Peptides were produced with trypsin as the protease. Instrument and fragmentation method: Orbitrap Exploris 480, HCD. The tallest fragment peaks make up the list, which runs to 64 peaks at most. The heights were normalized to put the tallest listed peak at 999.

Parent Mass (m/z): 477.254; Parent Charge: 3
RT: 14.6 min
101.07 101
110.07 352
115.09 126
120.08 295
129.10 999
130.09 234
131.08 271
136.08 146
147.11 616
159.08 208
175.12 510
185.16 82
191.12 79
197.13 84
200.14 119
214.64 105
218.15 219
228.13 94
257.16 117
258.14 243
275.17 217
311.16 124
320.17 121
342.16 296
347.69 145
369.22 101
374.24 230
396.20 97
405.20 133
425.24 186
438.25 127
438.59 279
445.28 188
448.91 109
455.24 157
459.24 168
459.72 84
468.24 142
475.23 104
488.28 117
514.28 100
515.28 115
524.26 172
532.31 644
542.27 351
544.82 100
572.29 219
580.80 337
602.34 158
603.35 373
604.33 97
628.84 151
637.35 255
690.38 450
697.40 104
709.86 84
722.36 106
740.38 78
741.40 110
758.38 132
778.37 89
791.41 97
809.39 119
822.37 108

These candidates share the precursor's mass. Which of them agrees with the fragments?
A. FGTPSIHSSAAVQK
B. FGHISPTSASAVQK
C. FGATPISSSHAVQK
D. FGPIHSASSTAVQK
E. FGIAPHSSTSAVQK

The peptide is FGHISPTSASAVQK (B). Count the b and y ions that match: 8 for A, 13 for B, 4 for C, 6 for D and 5 for E.

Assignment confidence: 99%
Peak labels:
101.07	imm Q
110.07	imm H
120.08	imm F
129.10	y1-H2O
130.09	y1-NH3
131.08	internal SA-CO
147.11	y1
159.08	internal SA
200.14	internal VQ-CO
228.13	internal VQ
257.16	y2-H2O
258.14	y2-NH3
275.17	y2
311.16	b6-H2O++
320.17	b6++
342.16	b3
374.24	y3
405.20	b8-H2O++
445.28	y4
455.24	b4
514.28	a5
515.28	y5-NH3
524.26	b5-H2O
532.31	y5
542.27	b5
603.35	y6
604.33	y12-H2O++
690.38	y7
722.36	b7-H2O
740.38	b7
791.41	y8
809.39	b8-H2O